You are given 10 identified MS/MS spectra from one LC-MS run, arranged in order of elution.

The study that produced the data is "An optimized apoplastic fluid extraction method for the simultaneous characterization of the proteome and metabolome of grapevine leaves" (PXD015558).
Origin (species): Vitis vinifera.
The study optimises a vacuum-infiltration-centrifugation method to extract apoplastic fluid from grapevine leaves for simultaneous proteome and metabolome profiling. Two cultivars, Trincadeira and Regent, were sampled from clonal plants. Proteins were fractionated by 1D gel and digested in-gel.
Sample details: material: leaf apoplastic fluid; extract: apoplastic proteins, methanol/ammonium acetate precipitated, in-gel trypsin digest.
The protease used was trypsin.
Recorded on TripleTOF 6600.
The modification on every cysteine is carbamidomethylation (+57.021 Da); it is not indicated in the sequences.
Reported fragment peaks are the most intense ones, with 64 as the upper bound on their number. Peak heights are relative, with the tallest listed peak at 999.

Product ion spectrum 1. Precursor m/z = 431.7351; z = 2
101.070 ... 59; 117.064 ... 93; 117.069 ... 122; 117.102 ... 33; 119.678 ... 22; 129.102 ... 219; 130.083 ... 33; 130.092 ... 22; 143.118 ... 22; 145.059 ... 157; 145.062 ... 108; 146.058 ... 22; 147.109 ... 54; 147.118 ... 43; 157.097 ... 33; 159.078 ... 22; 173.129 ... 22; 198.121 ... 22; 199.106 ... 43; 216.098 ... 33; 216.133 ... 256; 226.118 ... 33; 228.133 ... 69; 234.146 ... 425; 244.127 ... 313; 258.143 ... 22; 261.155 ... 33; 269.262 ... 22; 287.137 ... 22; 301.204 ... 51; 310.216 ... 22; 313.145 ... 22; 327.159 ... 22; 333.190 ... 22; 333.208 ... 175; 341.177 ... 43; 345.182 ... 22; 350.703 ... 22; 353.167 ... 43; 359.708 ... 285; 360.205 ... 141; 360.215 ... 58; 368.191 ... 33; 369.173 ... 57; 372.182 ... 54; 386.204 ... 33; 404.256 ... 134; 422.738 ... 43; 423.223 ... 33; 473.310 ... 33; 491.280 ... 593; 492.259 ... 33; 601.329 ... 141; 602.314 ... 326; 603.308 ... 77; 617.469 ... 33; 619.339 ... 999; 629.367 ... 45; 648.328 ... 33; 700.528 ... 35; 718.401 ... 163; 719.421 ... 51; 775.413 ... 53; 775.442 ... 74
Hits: {"SGVQSAVSK": "99%"}
Precursor mass error: +0.1 ppm
Intensity explained: 81%
Taxon: Vitis vinifera
Measured neutral mass: 861.456 Da
Stretches of unproven order: none
Peak assignments: 101.070: imm Q | 117.064: a2 | 129.102: y1-H2O | 130.083: y1-NH3 | 145.062: b2 | 147.109: y1 | 157.097: int(GV) | 159.078: int(SA) | 216.098: int(QS) | 216.133: a3 | 226.118: b3-H2O | 228.133: int(VQ) | 234.146: y2 | 244.127: b3 | 258.143: int(SAV) | 287.137: int(QSA) | 333.208: y3 | 350.703: y7-H2O²⁺ | 359.708: y7²⁺ | 360.205: y7²⁺ iso1 | 360.215: y7²⁺ iso1 | 372.182: b4 | 386.204: int(VQSA) | 404.256: y4 | 422.738: parent-H2O²⁺ | 423.223: parent-NH3²⁺ | 491.280: y5 | 601.329: y6-H2O | 602.314: y6-NH3 | 603.308: y6-NH3 iso1 | 619.339: y6 | 718.401: y7 | 775.442: y8

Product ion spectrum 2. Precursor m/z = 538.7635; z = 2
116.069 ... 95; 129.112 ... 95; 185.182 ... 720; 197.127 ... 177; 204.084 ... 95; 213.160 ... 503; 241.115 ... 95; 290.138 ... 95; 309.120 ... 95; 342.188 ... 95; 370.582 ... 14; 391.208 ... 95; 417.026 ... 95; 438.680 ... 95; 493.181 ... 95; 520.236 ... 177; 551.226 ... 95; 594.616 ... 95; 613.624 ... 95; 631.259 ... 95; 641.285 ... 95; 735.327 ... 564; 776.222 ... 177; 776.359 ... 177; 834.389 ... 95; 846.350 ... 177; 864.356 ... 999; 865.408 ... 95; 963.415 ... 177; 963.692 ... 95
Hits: {"LVESQETDR": "99%"}
Precursor mass error: -2.0 ppm
Intensity explained: 53%
Measured neutral mass: 1075.512 Da
Stretches of unproven order: S4-Q5, D8-R9
Peak assignments: 129.112: imm R | 213.160: b2 | 290.138: y2 | 391.208: y3 | 520.236: y4 | 631.259: y5-NH3 | 735.327: y6 | 846.350: y7-H2O | 864.356: y7 | 963.415: y8

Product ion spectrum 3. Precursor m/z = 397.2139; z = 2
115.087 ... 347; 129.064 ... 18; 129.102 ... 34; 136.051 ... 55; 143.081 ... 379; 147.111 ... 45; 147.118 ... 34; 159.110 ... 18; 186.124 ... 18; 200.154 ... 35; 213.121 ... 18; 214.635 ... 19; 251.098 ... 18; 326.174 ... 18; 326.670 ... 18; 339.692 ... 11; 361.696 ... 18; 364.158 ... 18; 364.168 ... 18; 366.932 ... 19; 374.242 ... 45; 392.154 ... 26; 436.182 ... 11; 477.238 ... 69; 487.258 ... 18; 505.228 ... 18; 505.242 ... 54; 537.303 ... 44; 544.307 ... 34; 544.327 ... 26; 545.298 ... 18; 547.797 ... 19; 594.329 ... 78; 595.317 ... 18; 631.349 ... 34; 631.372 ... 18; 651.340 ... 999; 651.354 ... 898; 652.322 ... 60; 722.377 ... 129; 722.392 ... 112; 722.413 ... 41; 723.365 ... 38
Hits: {"AAGGYGGIK": "99%"}
Precursor mass error: +0.3 ppm
Intensity explained: 54%
Measured neutral mass: 792.413 Da
Stretches of unproven order: G6-I8
Peak assignments: 115.087: a2 | 129.064: int(AG) | 129.102: y1-H2O | 143.081: b2 | 147.111: y1 | 326.174: y7²⁺ | 361.696: y8²⁺ | 374.242: y4 | 537.303: y5 | 594.329: y6 | 651.340: y7 | 722.377: y8

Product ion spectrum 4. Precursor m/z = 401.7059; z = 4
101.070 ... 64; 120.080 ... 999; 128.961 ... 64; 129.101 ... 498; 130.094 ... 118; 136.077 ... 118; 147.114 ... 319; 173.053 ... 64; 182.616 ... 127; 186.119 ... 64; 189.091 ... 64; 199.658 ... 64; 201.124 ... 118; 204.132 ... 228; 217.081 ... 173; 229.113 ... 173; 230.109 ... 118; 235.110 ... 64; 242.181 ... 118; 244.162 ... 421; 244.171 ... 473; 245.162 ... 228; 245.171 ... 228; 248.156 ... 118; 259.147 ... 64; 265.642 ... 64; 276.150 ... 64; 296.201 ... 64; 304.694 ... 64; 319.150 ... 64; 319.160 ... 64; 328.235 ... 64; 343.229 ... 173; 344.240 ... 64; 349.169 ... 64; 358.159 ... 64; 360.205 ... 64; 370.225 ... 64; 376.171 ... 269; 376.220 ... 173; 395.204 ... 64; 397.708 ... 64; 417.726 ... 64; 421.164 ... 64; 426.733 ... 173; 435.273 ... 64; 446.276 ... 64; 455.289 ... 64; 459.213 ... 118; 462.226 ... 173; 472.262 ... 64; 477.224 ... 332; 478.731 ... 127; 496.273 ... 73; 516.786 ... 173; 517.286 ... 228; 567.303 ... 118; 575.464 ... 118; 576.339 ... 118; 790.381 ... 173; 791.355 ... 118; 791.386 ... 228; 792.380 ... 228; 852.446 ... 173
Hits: {"KHSAVLTDFGATGDGK": "90%"}
Precursor mass error: -3.5 ppm
Intensity explained: 39%
Measured neutral mass: 1602.794 Da
Stretches of unproven order: K1-D8, F9-A11
Peak assignments: 120.080: imm F | 129.101: y1-H2O | 147.114: y1 | 186.119: y2-H2O | 204.132: y2 | 230.109: y5-H2O²⁺ | 248.156: b2-H2O | 319.160: y3 | 358.159: y4-H2O | 360.205: b7-H2O²⁺ | 376.171: y4 | 395.204: int(HSAV) | 417.726: b8-H2O²⁺ | 421.164: int(TDFG) | 426.733: b8²⁺ | 459.213: y5-H2O | 477.224: y5 | 852.446: b8

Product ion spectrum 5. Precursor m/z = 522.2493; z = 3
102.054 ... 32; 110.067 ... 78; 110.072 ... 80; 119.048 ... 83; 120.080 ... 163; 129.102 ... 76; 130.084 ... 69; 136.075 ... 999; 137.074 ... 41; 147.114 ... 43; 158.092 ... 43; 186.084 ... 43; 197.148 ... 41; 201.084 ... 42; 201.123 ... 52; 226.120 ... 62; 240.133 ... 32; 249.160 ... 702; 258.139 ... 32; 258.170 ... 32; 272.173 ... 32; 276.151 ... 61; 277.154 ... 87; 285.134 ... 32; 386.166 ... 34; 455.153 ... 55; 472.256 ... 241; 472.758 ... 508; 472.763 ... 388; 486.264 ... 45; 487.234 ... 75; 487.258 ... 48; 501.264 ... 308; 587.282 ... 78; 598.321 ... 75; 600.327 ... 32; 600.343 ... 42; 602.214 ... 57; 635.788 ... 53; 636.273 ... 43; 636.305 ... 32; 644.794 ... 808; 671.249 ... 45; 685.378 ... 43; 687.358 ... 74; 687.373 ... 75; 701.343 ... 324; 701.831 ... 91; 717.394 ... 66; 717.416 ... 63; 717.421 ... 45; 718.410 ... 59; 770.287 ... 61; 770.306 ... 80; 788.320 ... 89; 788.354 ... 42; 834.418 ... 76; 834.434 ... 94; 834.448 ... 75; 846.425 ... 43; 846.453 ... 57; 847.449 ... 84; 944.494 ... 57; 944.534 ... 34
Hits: {"YIDSDHFSVPQEK": "99%"}
Precursor mass error: +3.5 ppm
Intensity explained: 58%
Measured neutral mass: 1563.726 Da
Stretches of unproven order: S4-D5, P10-Q11
Peak assignments: 102.054: imm E | 110.072: imm H | 120.080: imm F | 129.102: y1-H2O | 130.084: y1-NH3 | 136.075: imm Y | 147.114: y1 | 226.120: int(PQ) | 249.160: a2 | 258.139: y2-H2O | 276.151: y2 | 277.154: b2 | 285.134: int(HF) | 455.153: int(DSDH) | 486.264: y8²⁺ | 501.264: y4 | 587.282: y10²⁺ | 600.343: y5 | 635.788: y11-H2O²⁺ | 636.273: b11-H2O²⁺ | 644.794: y11²⁺ | 687.373: y6 | 701.343: y12²⁺ | 834.434: y7

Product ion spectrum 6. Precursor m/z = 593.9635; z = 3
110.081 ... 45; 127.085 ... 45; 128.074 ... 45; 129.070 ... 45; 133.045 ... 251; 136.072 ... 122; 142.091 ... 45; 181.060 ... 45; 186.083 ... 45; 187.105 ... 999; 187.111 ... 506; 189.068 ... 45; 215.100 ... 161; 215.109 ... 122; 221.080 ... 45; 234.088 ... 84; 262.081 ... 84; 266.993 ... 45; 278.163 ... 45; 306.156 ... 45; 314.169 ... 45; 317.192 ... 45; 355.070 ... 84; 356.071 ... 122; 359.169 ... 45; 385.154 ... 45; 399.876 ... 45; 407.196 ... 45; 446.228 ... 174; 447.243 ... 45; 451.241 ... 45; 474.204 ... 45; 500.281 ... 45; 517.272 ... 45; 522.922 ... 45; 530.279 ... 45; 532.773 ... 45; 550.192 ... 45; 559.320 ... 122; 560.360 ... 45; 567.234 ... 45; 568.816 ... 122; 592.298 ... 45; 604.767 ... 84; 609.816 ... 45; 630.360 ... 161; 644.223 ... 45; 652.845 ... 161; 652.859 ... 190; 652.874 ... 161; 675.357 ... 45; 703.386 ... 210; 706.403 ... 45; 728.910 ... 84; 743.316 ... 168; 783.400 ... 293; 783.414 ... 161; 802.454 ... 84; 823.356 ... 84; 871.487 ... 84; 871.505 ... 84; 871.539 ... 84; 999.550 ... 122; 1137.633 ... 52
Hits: {"DVCTPAHQQLALEAAR": "99%"}
Precursor mass error: -2.6 ppm
Intensity explained: 50%
Measured neutral mass: 1778.869 Da
Stretches of unproven order: D1-V2, P5-A6, Q9-L10, A14-R16
Peak assignments: 133.045: imm C(cam) | 187.105: a2 | 215.100: b2 | 215.109: y4-NH3²⁺ | 234.088: int(CT-CO) | 262.081: int(CT) | 306.156: int(PAH) | 314.169: int(ALE) | 317.192: y3 | 446.228: y4 | 500.281: y9²⁺ | 559.320: y5 | 568.816: y10²⁺ | 630.360: y6 | 652.859: y12²⁺ | 675.357: int(PAHQQL) | 703.386: y13²⁺ | 783.400: y14²⁺ | 871.505: y8 | 999.550: y9

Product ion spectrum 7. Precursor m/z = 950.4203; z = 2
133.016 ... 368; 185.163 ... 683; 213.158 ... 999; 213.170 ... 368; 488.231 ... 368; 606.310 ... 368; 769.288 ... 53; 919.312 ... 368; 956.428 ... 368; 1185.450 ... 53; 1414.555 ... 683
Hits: {"IVLCDNDDGEYTQTEK": "90%"}
Precursor mass error: +3.0 ppm
Intensity explained: 67%
Measured neutral mass: 1898.826 Da
Stretches of unproven order: I1-V2, L3-C4, D5-N6, D7-Y11, T12-K16
Peak assignments: 185.163: a2 | 213.158: b2 | 488.231: y4-NH3 | 606.310: y5 | 1185.450: y10 | 1414.555: y12

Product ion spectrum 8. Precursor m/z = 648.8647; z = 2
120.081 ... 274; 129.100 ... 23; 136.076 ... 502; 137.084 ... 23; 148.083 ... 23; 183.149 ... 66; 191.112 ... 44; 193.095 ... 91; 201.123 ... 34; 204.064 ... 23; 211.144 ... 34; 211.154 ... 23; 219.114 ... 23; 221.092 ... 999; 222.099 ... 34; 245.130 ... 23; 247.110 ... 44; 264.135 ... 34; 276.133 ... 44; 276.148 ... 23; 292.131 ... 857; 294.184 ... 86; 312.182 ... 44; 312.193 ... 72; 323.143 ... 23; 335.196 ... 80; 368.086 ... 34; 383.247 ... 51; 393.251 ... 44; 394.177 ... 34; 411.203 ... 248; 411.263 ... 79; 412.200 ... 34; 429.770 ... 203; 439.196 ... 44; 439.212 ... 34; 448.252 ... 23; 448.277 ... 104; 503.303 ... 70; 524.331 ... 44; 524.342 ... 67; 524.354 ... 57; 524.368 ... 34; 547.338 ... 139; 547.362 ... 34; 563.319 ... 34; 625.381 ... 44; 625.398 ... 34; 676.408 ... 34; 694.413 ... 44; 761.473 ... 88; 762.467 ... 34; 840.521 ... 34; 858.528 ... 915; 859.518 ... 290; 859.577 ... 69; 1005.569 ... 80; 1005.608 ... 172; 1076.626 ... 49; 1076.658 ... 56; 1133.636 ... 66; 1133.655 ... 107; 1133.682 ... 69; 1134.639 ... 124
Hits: {"YGAFPLTVITSK": "99%"}
Precursor mass error: +1.8 ppm
Intensity explained: 84%
Measured neutral mass: 1295.715 Da
Stretches of unproven order: L6-T7, T10-K12
Peak assignments: 120.081: imm F | 129.100: y1-H2O | 136.076: imm Y | 183.149: int(PL-CO) | 193.095: a2 | 201.123: int(TV) | 211.144: int(PL) | 219.114: int(AF) | 221.092: b2 | 222.099: b2 iso1 | 245.130: int(FP) | 264.135: a3 | 276.133: int(GAF) | 292.131: b3 | 294.184: int(PLT-H2O) | 312.193: int(PLT) | 335.196: y3 | 411.203: a4 | 411.263: int(PLTV) | 412.200: a4 iso1 | 429.770: y8²⁺ | 439.196: b4 | 448.277: y4 | 503.303: y9²⁺ | 524.342: int(PLTVI) | 547.338: y5 | 625.398: int(PLTVIT) | 761.473: y7 | 762.467: y7 iso1 | 840.521: y8-H2O | 858.528: y8 | 859.518: y8 iso1 | 1005.608: y9 | 1076.626: y10 | 1133.655: y11 | 1134.639: y11 iso1

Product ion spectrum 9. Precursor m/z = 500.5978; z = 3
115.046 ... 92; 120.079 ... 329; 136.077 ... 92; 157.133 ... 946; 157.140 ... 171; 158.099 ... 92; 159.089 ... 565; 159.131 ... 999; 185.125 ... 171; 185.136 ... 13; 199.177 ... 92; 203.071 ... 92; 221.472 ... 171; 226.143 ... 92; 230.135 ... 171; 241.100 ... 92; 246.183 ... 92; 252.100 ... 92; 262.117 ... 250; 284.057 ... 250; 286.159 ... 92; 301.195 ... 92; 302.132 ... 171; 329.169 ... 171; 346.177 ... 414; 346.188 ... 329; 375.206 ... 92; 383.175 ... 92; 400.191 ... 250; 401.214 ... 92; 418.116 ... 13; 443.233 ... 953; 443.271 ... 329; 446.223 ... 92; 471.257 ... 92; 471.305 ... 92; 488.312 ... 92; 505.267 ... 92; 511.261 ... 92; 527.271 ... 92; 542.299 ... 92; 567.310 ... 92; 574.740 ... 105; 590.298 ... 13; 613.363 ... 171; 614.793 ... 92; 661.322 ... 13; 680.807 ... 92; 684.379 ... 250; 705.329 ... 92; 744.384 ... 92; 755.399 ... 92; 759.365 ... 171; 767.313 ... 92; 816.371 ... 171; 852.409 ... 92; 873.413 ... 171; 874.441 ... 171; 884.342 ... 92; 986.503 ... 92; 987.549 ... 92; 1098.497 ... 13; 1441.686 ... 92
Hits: {"DSVVILGGPDWDVK": "99%"}
Precursor mass error: +3.2 ppm
Intensity explained: 19%
Taxon: Vitis vinifera
Measured neutral mass: 1498.772 Da
Stretches of unproven order: D1-S2, P9-D12, V13-K14
Peak assignments: 159.089: imm W | 203.071: b2 | 246.183: y2 | 302.132: b3 | 400.191: y7-NH3²⁺ | 401.214: b4 | 684.379: b7 | 759.365: y6 | 816.371: y7 | 873.413: y8 | 986.503: y9

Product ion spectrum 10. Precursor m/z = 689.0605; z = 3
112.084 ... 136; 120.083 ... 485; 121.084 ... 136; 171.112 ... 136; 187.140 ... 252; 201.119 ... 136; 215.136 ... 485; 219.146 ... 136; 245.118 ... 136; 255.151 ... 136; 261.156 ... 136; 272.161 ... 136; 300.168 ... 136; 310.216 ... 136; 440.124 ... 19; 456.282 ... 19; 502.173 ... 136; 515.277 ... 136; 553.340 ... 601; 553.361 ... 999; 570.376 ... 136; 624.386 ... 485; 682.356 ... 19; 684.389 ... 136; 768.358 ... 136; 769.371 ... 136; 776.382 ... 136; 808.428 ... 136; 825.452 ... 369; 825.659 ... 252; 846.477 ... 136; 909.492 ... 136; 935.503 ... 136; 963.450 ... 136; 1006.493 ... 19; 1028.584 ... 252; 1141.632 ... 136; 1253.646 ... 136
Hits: {"LTLDEKISQLVNSAPAIPR": "90%"}
Precursor mass error: +0.9 ppm
Intensity explained: 45%
Measured neutral mass: 2064.160 Da
Stretches of unproven order: L1-T2, L3-Q9, N12-S13, A16-I17, P18-R19
Peak assignments: 112.084: imm R-NH3 | 187.140: a2 | 201.119: int(IS) | 215.136: b2 | 255.151: y2-NH3 | 272.161: y2 | 310.216: b3-H2O | 456.282: y4 | 553.340: y5 | 624.386: y6 | 682.356: b6-H2O | 808.428: y8-NH3 | 825.452: y8 | 1028.584: b9 | 1141.632: b10